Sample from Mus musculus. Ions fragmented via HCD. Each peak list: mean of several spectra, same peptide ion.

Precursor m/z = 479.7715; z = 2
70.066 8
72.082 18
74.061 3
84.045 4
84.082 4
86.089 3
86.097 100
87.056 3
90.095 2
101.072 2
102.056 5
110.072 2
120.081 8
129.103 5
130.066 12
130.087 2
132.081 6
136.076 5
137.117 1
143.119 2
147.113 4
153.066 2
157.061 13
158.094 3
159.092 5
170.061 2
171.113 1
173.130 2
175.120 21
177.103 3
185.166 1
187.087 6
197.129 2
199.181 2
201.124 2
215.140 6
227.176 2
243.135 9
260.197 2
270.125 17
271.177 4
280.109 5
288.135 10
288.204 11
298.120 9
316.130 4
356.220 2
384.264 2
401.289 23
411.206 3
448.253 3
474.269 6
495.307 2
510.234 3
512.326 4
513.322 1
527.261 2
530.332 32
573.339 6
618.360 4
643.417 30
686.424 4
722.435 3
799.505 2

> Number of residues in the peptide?
It has 7 residues.

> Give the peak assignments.
86.10 [imm. L/I]; 530.33 [y4]; 643.42 [y5]; 401.29 [y3]; 175.12 [y1]; 288.20 [y2]; 288.14 [a2]; 298.12 [b2-18]; 243.14 [int. LE]; 215.14 [int. LE-28]; 102.06 [a1]; 159.09 [imm. W]; 84.05 [imm. E-18]; 271.18 [y2-17]; 512.33 [y4-18]; 316.13 [b2]; 411.21 [b3-18]; 158.09 [y1-17]; 199.18 [int. LL-28]; 356.22 [int. LEL]; 227.18 [int. LL]; 384.26 [y3-17]; 513.32 [y4-18 13C]

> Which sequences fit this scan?
1) EWLELLR	0.99

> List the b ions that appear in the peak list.
b2.